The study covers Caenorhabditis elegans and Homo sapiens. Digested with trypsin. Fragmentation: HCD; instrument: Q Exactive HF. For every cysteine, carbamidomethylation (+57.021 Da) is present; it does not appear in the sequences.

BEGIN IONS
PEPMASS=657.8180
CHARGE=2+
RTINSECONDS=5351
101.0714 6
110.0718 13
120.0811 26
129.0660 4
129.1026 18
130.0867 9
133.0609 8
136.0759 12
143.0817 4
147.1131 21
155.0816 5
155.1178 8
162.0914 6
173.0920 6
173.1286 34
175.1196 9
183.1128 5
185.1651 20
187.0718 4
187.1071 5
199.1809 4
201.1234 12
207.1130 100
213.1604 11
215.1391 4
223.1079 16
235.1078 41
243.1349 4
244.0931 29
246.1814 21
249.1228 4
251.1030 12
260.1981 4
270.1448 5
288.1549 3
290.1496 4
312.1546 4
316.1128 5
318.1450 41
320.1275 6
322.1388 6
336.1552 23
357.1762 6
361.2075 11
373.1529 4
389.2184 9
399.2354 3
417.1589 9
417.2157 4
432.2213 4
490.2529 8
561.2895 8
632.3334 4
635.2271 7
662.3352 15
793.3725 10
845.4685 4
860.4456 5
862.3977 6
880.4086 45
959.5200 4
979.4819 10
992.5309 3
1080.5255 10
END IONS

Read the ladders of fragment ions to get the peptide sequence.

The precursor ion at m/z 657.8180 carries charge 2+, so its neutral mass is 1313.621 Da.

y-ion ladder, read starting at the C-terminus, from H2O plus a proton (19.018):
y1 147.1131: +128.0953 = K
y2 246.1814: +99.0683 = V
y3 361.2075: +115.0261 = D
y4 490.2529: +129.0454 = E
y5 561.2895: +71.0366 = A
y6 662.3352: +101.0457 = T
y7 793.3725: +131.0373 = M
y8 880.4086: +87.0361 = S
y9 979.4819: +99.0733 = V
y10 1080.5255: +101.0436 = T
End of the y ladder to MH+: 234.10 = a gap, perhaps A + Y, or F + S, or H + P

b ladder from the N-terminus, baseline proton = 1.007:
b2 235.1078: +234.1005 = a gap, perhaps A + Y, or F + S, or H + P
b3 336.1552: +101.0474 = T

Partial sequence: [gap 234.1005]TVSMTAEDVK.

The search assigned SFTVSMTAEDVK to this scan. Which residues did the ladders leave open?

SF accounts for the 234.1005 gap (calc. 234.100).
Its calculated mass is 1313.617 Da, and the precursor gives 1313.621.

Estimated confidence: almost certain
Assigned peaks:
| m/z | ion |
|---|---|
| 120.0811 | imm(F) |
| 129.1026 | y1-H2O |
| 130.0867 | y1-NH3 |
| 147.1131 | y1 |
| 155.0816 | TA-H2O internal |
| 173.0920 | TA internal |
| 173.1286 | TV-CO internal |
| 183.1128 | TV-H2O internal |
| 187.1071 | VS internal |
| 201.1234 | TV internal |
| 207.1130 | a2 |
| 235.1078 | b2 |
| 246.1814 | y2 |
| 249.1228 | FT internal |
| 270.1448 | TVS-H2O internal |
| 288.1549 | TVS internal |
| 316.1128 | AED internal |
| 318.1450 | b3-H2O |
| 320.1275 | SMT internal |
| 336.1552 | b3 |
| 361.2075 | y3 |
| 417.1589 | TAED internal |
| 417.2157 | b4-H2O |
| 490.2529 | y4 |
| 561.2895 | y5 |
| 662.3352 | y6 |
| 793.3725 | y7 |
| 862.3977 | y8-H2O |
| 880.4086 | y8 |
| 979.4819 | y9 |
| 1080.5255 | y10 |
Probably co-isolated: DQIVDLTVGNNK, 2+, precursor 658.35. Ions: b2 244.0931, b3 357.1762, y4 432.2213, y6 632.3334, y8 860.4456, y9 959.5200